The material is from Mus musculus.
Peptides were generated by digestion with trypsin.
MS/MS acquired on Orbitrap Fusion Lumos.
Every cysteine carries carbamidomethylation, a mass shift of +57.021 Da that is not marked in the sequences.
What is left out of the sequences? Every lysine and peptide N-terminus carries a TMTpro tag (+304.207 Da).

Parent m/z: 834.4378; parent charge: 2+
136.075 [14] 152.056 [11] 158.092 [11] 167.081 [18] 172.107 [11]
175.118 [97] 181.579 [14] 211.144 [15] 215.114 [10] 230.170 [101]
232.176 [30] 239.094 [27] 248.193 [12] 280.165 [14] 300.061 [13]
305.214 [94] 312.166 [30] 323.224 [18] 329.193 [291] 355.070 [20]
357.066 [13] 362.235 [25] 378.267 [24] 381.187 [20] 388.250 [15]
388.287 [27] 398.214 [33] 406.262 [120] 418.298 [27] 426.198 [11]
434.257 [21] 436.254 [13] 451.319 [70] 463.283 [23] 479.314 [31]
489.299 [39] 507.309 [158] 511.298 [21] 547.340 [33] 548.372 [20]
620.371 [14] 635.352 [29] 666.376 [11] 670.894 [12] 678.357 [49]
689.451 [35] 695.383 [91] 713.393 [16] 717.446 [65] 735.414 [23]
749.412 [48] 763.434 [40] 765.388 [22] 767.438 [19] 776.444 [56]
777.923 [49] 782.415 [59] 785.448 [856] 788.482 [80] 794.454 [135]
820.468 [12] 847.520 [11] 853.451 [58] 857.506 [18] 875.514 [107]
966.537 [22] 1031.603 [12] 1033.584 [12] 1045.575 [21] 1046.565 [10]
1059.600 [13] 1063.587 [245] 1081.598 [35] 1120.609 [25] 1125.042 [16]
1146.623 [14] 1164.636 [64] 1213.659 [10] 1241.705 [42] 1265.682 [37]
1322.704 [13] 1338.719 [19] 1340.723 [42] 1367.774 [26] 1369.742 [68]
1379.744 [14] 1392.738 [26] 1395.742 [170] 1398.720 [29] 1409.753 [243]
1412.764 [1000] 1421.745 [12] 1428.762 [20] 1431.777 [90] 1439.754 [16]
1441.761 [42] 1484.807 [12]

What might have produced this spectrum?
TTPLASPSLS(+79.97)PGR
Reliability: 0.99

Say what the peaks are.
prec-98^2 at 785.448 | y3 at 329.193 | y11-98 at 1063.587 | b2 at 507.309 | b1 at 406.262 | b6 at 875.514 | y1 at 175.118 | whole tag at 305.214 | y7-98 at 695.383 | b5 at 788.482 | b4 at 717.446 | y12-98 at 1164.636 | y8-98 at 782.415 | y9-98 at 853.451 | b10-98 at 1241.705 | b2-18 at 489.299 | a4 at 689.451 | y4-98 at 398.214 | a2 at 479.314 | y3-17 at 312.166 | a1 at 378.267 | y10-98 at 966.537 | y5-98 at 511.298 | b6-18 at 857.506 | int PL at 211.144 | b8 at 1059.600 | a8 at 1031.603 | y1-17 at 158.092 | a6 at 847.520 | y2-17 at 215.114

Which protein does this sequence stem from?
Protein ELYS (Ahctf1, Q8CJF7), residues 1209 to 1221.